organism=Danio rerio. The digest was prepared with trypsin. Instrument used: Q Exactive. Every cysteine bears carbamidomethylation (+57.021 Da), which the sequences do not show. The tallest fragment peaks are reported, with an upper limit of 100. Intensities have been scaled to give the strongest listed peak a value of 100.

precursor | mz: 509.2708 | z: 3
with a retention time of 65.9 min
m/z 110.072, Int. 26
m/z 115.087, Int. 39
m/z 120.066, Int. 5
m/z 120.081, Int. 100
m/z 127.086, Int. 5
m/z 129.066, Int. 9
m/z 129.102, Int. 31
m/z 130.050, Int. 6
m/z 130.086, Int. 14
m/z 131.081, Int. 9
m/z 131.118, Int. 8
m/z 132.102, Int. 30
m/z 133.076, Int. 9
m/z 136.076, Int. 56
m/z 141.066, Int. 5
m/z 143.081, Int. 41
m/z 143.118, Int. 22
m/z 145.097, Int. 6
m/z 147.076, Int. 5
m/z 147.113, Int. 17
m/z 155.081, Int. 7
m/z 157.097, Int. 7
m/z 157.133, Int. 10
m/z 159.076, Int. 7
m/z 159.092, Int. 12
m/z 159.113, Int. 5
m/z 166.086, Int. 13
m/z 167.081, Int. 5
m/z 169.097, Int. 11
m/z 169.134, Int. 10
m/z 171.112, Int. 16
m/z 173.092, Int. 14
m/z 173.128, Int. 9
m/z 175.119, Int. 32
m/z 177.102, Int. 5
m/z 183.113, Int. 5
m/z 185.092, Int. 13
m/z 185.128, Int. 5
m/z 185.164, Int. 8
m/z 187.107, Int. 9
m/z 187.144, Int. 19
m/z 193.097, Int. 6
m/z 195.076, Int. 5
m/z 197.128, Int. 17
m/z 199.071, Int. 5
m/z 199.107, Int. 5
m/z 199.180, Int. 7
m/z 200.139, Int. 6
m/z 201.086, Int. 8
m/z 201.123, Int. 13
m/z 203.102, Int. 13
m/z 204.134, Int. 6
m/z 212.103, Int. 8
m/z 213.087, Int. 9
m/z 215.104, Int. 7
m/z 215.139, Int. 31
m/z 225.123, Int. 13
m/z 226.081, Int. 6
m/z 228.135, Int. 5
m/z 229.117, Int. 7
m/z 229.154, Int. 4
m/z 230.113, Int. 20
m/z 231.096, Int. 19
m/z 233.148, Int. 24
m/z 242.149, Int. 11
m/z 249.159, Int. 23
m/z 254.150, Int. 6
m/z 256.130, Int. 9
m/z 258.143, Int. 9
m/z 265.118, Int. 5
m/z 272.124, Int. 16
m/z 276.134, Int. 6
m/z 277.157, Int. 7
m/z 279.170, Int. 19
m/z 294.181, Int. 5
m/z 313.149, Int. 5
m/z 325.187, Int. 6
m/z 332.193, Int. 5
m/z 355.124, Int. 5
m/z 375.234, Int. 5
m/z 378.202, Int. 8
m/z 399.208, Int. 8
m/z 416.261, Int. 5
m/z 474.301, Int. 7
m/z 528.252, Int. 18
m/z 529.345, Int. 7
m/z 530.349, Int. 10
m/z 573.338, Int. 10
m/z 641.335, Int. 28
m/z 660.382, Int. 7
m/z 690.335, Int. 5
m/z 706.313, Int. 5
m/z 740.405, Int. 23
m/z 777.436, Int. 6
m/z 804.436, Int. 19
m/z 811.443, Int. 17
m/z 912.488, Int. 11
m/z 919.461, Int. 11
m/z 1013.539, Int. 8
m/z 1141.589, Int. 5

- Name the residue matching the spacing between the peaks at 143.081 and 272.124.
  Gap: 129.043 | Match: glutamate (E) | Residue mass: 129.043

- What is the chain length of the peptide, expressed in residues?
  A total of 15 residues.

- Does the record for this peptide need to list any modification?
  No modifications to list.

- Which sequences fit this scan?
  AAELGATTAVIESHR (prob. 0.99)

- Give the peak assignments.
  110.072 → immonium H
115.087 → a2
143.081 → b2
175.119 → y1
212.103 → internal-GAT-18
230.113 → internal-GAT
242.149 → internal-LGA
272.124 → b3
399.208 → y3
528.252 → y4
641.335 → y5
740.405 → y6
811.443 → y7
912.488 → y8
1013.539 → y9
1141.589 → y11